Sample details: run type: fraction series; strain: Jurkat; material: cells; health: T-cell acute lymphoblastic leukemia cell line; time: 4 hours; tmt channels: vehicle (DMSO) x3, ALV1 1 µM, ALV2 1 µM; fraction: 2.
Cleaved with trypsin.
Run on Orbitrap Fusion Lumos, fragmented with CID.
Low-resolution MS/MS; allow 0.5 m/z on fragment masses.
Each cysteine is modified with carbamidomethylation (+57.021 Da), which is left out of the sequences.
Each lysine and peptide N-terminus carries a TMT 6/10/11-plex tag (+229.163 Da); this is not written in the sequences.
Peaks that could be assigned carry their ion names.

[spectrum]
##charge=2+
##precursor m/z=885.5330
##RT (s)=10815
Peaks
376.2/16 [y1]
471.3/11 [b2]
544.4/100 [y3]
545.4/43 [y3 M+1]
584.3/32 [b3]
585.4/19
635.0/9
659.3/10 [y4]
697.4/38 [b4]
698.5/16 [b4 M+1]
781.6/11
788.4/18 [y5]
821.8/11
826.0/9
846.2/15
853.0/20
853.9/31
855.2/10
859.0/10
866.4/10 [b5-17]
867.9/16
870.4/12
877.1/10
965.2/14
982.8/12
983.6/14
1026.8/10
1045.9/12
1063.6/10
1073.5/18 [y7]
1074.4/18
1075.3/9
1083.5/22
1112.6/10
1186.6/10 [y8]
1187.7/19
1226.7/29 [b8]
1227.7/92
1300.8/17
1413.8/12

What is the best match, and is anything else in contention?
QIILWVEDPAK (confidence 99%)

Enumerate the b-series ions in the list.
b2, b3, b4 and b8.

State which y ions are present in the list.
y1, y3, y4, y5, y7 and y8.